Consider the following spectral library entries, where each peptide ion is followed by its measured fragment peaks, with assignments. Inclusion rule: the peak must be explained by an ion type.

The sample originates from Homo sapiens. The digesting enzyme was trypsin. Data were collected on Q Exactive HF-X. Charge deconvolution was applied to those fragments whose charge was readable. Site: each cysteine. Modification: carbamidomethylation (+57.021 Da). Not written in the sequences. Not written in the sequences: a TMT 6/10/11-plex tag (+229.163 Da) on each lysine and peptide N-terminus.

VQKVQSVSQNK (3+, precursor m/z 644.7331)
230.171 100 tag ion
301.245 13 a1+
329.240 17 b1+
376.277 20 y1+
457.298 5 b2+
490.320 18 y2+
705.411 33 y4+
786.562 11 a3+
804.480 8 y5+
814.557 20 b3+
885.631 18 a4+
891.512 14 y6+
913.625 15 b4+
1013.691 10 a5+
1019.573 9 y7+
1041.686 34 b5+
1100.723 12 a6+
1110.708 5 b6-H2O+
1118.639 6 y8+
1128.717 36 b6+
1199.791 13 a7+
1227.786 14 b7+
1314.817 10 b8+
1442.874 5 b9+
1475.897 4 y9+
1586.933 5 y10-NH3+
1603.959 15 y10+
Confidence in the match: high

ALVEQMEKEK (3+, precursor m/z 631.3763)
102.055 5 imm(E)
230.171 100 tag ion
273.213 9 a1+
301.209 15 b1+
376.277 24 y1+
414.292 13 b2+
505.319 10 y2+
513.362 7 b3+
642.404 7 b4+
770.463 6 b5+
862.579 8 y3+
1250.723 4 y6+
1362.729 3 y7-NH3+
1379.757 3 y7+
1380.767 4 y7+ iso1
Confidence in the match: high

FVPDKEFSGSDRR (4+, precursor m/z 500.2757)
102.055 10 imm(E)
112.087 14 imm(R-NH3)
120.081 75 imm(F)
158.093 4 y1-NH3+
166.114 74 y2++
175.120 62 y1+
213.088 9 int. PD
214.622 5 y3-H2O++
230.171 78 tag ion
313.210 5 y2-H2O+
314.194 15 y2-NH3+
331.221 22 y2+
339.171 5 y6++
349.245 15 a1+
377.240 56 b1+
448.314 13 a2+
476.308 68 b2+
487.309 9 int. KE
570.346 14 int. PDK
573.275 11 y5-NH3+
660.307 18 y6-NH3+
688.389 29 b4+
699.389 16 int. PDKE
807.374 7 y7-NH3+
824.402 20 y7+
1045.648 51 b5+
1146.695 27 a6+
1174.691 48 b6+
1293.686 6 y9-NH3+
1310.705 24 y9+
1321.757 4 b7+
1504.767 26 y11-H2O+
1522.786 39 y11+
1667.873 9 b11+
1998.086 100 prec+
Confidence in the match: high

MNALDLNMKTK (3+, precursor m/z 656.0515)
230.171 100 tag ion
333.216 11 a1+
361.212 15 b1+
376.277 17 y1+
475.255 15 b2+
477.325 16 y2+
518.297 7 a3+
546.293 15 b3+
659.377 8 b4+
774.404 39 b5+
834.583 8 y3+
965.623 3 y4+
1001.533 7 b7+
1079.667 11 y5+
1132.569 3 b8+
1192.751 29 y6+
1307.773 3 y7+
1420.862 6 y8+
1489.833 4 b9+
1605.943 8 y10+
Confidence in the match: high